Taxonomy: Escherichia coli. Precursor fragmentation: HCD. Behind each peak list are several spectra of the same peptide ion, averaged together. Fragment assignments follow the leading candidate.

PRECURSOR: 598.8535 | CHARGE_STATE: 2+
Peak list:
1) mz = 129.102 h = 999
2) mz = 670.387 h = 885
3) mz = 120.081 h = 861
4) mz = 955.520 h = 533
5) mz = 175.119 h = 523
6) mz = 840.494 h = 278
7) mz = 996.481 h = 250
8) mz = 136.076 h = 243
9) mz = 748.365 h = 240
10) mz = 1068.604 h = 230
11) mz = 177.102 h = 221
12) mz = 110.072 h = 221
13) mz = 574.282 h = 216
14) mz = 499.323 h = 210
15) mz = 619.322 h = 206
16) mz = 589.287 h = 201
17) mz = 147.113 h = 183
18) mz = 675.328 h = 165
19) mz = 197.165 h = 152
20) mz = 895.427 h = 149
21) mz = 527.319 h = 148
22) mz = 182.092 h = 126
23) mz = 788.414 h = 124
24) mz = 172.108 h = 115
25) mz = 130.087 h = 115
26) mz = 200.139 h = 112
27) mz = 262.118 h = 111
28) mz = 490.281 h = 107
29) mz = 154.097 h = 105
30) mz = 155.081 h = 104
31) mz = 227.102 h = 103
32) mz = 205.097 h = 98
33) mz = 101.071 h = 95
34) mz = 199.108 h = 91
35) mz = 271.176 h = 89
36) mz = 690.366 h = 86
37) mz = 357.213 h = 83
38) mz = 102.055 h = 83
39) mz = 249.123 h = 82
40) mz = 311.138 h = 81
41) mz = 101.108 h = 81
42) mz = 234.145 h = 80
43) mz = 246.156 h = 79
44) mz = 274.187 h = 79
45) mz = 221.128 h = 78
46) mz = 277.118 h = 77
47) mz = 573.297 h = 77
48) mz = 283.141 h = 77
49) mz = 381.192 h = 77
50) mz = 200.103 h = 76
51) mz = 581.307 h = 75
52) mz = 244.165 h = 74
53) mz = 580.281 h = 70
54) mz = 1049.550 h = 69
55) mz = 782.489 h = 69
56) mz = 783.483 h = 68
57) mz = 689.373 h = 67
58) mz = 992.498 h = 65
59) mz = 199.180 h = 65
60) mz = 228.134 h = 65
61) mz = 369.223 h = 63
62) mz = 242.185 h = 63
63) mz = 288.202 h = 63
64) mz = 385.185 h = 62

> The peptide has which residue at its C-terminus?
Residue: arginine (R).

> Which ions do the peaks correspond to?
101.108 (a(1)), 175.119 (y(1)), 242.185 (b(2)), 357.213 (b(3)), 499.323 (a(5)), 527.319 (b(5)), 670.387 (y(6)), 840.494 (y(8)), 955.520 (y(9)), 1068.604 (y(10))

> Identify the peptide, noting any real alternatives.
* KIDGIPGLLDR | 99%

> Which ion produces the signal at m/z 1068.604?
It is y(10) at m/z 1068.604: the last 10 residues (IDGIPGLLDR), charge 1+.

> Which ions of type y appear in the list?
y1, y6, y8, y9 and y10.